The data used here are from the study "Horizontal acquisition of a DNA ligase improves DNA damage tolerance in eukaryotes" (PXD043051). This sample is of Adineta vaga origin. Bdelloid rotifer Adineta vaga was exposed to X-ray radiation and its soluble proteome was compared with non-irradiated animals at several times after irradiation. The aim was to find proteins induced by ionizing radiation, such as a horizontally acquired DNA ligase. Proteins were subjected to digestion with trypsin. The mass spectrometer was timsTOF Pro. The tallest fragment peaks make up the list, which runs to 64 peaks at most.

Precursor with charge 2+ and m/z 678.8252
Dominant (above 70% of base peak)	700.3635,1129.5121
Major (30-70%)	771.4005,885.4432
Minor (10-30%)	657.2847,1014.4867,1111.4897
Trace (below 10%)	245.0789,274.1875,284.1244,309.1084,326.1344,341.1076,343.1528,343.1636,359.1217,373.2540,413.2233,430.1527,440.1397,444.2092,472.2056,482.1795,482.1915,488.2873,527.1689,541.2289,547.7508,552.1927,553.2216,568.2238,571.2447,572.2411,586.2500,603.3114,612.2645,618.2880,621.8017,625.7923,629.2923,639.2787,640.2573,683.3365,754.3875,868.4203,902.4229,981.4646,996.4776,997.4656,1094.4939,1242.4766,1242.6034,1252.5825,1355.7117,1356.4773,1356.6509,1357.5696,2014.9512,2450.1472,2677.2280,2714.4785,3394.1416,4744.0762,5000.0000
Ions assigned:
| m/z | ion |
|---|---|
| 274.1875 | y2+ +VR |
| 373.2540 | y3+ +V |
| 488.2873 | y4+ +D |
| 603.3114 | y5+ +D |
| 700.3635 | y6+ +P |
| 771.4005 | y7+ +A |
| 885.4432 | y8+ +N |
| 1014.4867 | y9+ +E |
| 1129.5121 | y10+ +D |
| 1242.6034 | y11+ +I |
| 621.8017 | y11++ |
| 343.1636 | b3+ +NID |
| 472.2056 | b4+ +E |
| 586.2500 | b5+ +N |
| 657.2847 | b6+ +A |
| 683.3365 | y6-NH3+ |
| 868.4203 | y8-NH3+ |
| 996.4776 | y9-H2O+ |
| 997.4656 | y9-NH3+ |
| 326.1344 | b3-NH3+ |
| 639.2787 | b6-H2O+ |
| 640.2573 | b6-NH3+ |
| 444.2092 | a4+ |
| 629.2923 | a6+ |
| 245.0789 | internal-DE |
| 284.1244 | internal-APD |
| 341.1076 | internal-DEN-H2O |
| 359.1217 | internal-DEN |
Suggested sequence: NIDENAPDDVVR
P(correct): 99%
Modifications: none | Elemental formula: C55H89N17O23 | Precursor mass error: +3.0 ppm | Intensity explained: 77% | Bonds covered: 10 of 11 | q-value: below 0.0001 | Order not shown by the fragments: V11-R12